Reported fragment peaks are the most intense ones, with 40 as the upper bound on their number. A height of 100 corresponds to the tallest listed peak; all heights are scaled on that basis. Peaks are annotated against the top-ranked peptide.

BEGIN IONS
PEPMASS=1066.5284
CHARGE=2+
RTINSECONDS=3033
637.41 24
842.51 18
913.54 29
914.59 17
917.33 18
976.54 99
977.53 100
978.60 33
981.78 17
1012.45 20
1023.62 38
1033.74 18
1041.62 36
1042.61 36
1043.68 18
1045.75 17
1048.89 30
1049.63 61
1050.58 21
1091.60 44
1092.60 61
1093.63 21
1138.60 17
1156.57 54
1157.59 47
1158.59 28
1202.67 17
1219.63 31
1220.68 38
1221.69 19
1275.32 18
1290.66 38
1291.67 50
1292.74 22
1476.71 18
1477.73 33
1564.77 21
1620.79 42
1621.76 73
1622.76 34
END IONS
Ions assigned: 976.54: y10, 1091.60: y11, 1219.63: y12, 1290.66: y13, 1476.71: y15, 1620.79: y17, 917.33: y19(2+), 981.78: y20(2+), 842.51: b9, 913.54: b10, 1041.62: b11, 1156.57: b12, 1202.67: y12-NH3, 1138.60: b12-H2O, 914.59: b10 M+1, 1157.59: b12 M+1
Rank 1: VAELVGSGEAQDPGSAVEAAFK
Probability correct: 90%
Not ruled out: nothing close
PTMs: none
Monoisotopic mass: 2131.0433 Da
Error: -0.5 ppm
Bonds covered: 8 of 21
Species: Chlamydomonas reinhardtii
Neutral mass: 2131.042 Da
Order taken from the database: V1-A2, L4-V5, G6-S7, G8-E9, P13-K22

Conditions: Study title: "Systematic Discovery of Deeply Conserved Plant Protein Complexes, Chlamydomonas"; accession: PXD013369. Sample organism: Chlamydomonas reinhardtii. Recorded for this sample: run type: fraction series; material: whole cells; fraction: 50. The proteins had been digested by trypsin. Peptide fragmentation: CID. Low-resolution MS/MS; allow 0.5 m/z on fragment masses.